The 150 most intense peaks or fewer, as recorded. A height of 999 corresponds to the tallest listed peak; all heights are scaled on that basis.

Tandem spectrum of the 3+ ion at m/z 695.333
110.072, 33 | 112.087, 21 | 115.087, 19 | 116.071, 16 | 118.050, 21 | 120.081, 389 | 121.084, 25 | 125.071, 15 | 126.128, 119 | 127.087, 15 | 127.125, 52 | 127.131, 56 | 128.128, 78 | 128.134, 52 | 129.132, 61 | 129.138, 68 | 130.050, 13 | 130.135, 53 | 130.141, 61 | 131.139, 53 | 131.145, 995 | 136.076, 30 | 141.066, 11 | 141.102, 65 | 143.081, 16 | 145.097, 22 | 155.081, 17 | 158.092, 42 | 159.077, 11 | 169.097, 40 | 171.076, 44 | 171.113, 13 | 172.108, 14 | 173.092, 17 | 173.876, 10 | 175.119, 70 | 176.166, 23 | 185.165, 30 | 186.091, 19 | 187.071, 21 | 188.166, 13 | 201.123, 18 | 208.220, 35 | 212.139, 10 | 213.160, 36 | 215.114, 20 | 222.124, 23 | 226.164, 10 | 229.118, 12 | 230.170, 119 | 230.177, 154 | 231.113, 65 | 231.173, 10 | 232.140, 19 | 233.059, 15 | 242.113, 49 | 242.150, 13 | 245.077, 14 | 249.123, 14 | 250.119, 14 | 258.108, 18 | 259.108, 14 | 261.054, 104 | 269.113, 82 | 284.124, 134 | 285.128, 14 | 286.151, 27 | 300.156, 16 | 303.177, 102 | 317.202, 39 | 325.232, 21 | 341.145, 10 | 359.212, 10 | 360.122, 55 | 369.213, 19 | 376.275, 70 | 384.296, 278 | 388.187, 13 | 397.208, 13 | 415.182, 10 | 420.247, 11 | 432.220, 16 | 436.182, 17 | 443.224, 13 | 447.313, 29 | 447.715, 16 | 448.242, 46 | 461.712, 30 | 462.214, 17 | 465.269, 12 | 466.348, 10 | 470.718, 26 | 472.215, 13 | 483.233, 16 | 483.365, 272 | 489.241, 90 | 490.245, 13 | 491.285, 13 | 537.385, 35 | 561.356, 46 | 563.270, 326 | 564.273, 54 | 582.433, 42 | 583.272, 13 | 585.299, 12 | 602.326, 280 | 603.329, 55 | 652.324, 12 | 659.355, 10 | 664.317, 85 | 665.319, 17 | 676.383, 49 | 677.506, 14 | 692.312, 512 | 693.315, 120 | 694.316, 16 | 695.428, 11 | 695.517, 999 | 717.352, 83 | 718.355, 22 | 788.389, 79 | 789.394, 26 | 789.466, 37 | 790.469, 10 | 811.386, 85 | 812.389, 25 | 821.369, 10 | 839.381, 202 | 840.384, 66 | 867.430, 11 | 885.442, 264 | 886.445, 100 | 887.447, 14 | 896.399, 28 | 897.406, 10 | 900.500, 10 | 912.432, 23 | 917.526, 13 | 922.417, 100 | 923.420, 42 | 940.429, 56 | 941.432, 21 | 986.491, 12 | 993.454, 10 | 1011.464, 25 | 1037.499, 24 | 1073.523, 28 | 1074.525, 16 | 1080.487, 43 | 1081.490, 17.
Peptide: [TMT6plex]-SMDEFTASTPADLGEAGR (99%)
Chemical formula: C84[13C]4H139N22[15N]O33S | Matched intensity: 66% | Cleavages seen: 17 of 17 | Source protein: Wings apart-like protein homolog (WAPL, Q7Z5K2) | Observed mass: 2082.977 Da | Stretches of unproven order: none
Annotation:
m/z 112.087: immonium R-NH3
m/z 120.081: immonium F
m/z 121.084: immonium F 13C
m/z 126.128: reporter ion
m/z 127.125: reporter ion
m/z 127.131: reporter ion
m/z 128.128: reporter ion
m/z 128.134: reporter ion
m/z 129.132: reporter ion
m/z 129.138: reporter ion
m/z 130.135: reporter ion
m/z 130.141: reporter ion
m/z 131.139: reporter ion
m/z 131.145: reporter ion
m/z 141.066: int(AS-H2O)
m/z 141.102: int(PA-CO)
m/z 145.097: int(TA-CO)
m/z 155.081: int(TA-H2O)
m/z 158.092: y1-NH3
m/z 159.077: int(AS)
m/z 169.097: int(PA)
m/z 171.113: int(LG)
m/z 173.092: int(TA)
m/z 175.119: y1
m/z 187.071: int(AD)
m/z 201.123: int(DL-CO)
m/z 215.114: y2-NH3
m/z 229.118: int(DL)
m/z 230.170: cleaved tag
m/z 231.113: int(FT-H2O)
m/z 231.173: cleaved tag 13C
m/z 232.140: y2
m/z 245.077: int(DE)
m/z 249.123: int(FT)
m/z 258.108: int(GEA)
m/z 284.124: int(PAD)
m/z 285.128: int(PAD) 13C
m/z 286.151: y3-NH3
m/z 300.156: int(ADL)
m/z 303.177: y3
m/z 317.202: b1
m/z 397.208: int(PADL)
m/z 415.182: int(DLGE)
m/z 420.247: a2
m/z 432.220: y4
m/z 443.224: y9++
m/z 448.242: b2
m/z 472.215: y5-NH3
m/z 489.241: y5
m/z 490.245: y5 13C
m/z 563.270: b3
m/z 564.273: b3 13C
m/z 583.272: int(PADLGE)
m/z 585.299: y6-NH3
m/z 602.326: y6
m/z 603.329: y6 13C
m/z 664.317: a4
m/z 665.319: a4 13C
m/z 692.312: b4
m/z 693.315: b4 13C
m/z 694.316: b4 13C2
m/z 717.352: y7
m/z 718.355: y7 13C
m/z 788.389: y8
m/z 789.394: y8 13C
m/z 811.386: a5
m/z 812.389: a5 13C
m/z 821.369: b5-H2O
m/z 839.381: b5
m/z 840.384: b5 13C
m/z 867.430: y9-H2O
m/z 885.442: y9
m/z 886.445: y9 13C
m/z 887.447: y9 13C2
m/z 912.432: a6
m/z 922.417: b6-H2O
m/z 923.420: b6-H2O 13C
m/z 940.429: b6
m/z 941.432: b6 13C
m/z 986.491: y10
m/z 993.454: b7-H2O
m/z 1011.464: b7
m/z 1073.523: y11
m/z 1074.525: y11 13C
m/z 1080.487: b8-H2O
m/z 1081.490: b8-H2O 13C

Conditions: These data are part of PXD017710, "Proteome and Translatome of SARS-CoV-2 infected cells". The biological source of the sample is Homo sapiens. Proteins were cut into peptides with trypsin. Instrument: Q Exactive HF; fragmentation: HCD.